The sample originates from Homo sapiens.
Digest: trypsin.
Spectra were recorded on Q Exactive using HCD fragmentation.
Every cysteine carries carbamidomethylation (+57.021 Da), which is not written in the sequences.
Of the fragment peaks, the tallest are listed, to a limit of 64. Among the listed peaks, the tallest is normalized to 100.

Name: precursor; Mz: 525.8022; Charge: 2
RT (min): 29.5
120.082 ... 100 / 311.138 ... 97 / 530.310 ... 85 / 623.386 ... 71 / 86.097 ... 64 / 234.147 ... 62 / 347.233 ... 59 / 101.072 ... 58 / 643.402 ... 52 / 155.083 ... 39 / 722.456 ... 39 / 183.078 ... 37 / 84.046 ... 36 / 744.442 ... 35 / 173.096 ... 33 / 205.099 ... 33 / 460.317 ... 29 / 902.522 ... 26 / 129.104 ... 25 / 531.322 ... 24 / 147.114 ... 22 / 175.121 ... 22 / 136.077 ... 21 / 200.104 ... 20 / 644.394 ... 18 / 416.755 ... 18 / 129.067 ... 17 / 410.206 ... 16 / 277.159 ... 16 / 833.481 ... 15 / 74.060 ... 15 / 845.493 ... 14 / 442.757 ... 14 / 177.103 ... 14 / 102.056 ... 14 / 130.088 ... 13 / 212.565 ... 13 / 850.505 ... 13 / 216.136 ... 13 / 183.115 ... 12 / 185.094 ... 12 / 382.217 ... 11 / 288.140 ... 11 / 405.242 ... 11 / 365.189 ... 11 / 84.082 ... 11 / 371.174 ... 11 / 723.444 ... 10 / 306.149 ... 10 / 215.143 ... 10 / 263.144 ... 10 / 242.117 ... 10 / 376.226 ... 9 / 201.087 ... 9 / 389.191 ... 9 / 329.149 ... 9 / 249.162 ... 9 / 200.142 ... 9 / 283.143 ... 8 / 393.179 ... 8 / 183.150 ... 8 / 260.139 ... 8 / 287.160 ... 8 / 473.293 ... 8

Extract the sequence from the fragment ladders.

The precursor ion (m/z 525.8022, charge 2+) has a neutral mass of 1049.590 Da.

y series, read from the C-terminus, beginning at water plus a proton (19.018):
y1 147.114: +128.096 = K
y2 234.147: +87.033 = S
y3 347.233: +113.086 = L/I
y4 460.317: +113.084 = L/I
y5 623.386: +163.069 = Y
y6 722.456: +99.070 = V
y7 850.505: +128.049 = Q
From: last y ion; to: whole peptide (MH+); difference: 200.09 = maybe A + E; order not shown

b ladder, read from the N-terminal end, beginning with a proton (1.007):
b2 201.087: +200.080 = maybe A + E; order not shown
b3 329.149: +128.062 = Q

That gives [200.080]QVYLLSK; these steps do not settle the rest. I and L are not distinguished.

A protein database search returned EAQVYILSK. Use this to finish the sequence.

200.080 = EA (calculated 200.080)
Peptide mass: 1049.576 Da (calculated).

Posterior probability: 0.99
Matched peaks:
  311.138 b3-H2O
  623.386 y5
  86.097 immonium L/I
  234.147 y2
  347.233 y3
  101.072 immonium Q
  722.456 y6
  183.078 b2-H2O
  84.046 immonium E-H2O
  173.096 a2
  460.317 y4
  129.104 y1-H2O
  147.114 y1
  136.077 immonium Y
  416.755 y7-H2O^2+
  410.206 b4-H2O
  833.481 y7-NH3
  102.056 a1
  130.088 y1-NH3
  850.505 y7
  216.136 y2-H2O
  84.082 immonium K-NH3
  376.226 VYI internal
  201.087 b2
  329.149 b3